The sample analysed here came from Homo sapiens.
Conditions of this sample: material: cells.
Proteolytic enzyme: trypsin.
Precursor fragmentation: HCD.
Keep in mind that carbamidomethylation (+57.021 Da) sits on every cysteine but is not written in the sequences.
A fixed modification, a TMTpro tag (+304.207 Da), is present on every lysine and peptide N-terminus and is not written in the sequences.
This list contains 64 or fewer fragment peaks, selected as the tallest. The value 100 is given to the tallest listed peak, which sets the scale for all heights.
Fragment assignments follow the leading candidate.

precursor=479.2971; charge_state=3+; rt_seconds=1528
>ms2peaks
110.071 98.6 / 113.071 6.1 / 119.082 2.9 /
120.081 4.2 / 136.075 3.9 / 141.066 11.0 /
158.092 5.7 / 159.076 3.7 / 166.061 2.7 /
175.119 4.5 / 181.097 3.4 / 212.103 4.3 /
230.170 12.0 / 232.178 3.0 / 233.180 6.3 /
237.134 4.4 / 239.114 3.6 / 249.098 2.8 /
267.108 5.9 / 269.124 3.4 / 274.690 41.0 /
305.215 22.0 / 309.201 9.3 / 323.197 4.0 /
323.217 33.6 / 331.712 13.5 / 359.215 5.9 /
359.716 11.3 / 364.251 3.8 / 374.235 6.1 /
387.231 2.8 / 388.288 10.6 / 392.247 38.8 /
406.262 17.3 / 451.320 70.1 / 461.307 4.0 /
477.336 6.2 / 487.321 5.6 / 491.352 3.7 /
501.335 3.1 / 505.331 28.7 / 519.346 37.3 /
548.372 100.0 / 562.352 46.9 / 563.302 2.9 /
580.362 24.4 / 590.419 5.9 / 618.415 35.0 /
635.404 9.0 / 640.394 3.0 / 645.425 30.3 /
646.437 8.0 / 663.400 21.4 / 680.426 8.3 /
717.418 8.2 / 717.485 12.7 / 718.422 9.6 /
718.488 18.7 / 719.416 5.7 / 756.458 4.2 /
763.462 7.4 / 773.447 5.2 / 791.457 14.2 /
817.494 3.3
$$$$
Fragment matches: 451.320 y1 +K | 548.372 y2 +P | 274.690 y2²⁺ | 645.425 y3 +P | 323.217 y3²⁺ | 392.247 b1 +S | 505.331 b2 +L | 562.352 b3 +G | 663.400 b4 +T | 791.457 b5 +Q | 756.458 y4-NH3 | 487.321 b2-H2O | 773.447 b5-H2O | 364.251 a1 | 477.336 a2 | 635.404 a4 | 763.462 a5 | 141.066 int. GT-H2O | 159.076 int. GT | 305.215 intact tag
Possible peptides:
1. SLGTQPPK [confident, 99%]
Modifications: only the fixed ones
Calculated mass: 1434.8692 Da
Error: +0.2 ppm
Explained intensity: 53%
Order not shown by the fragments: none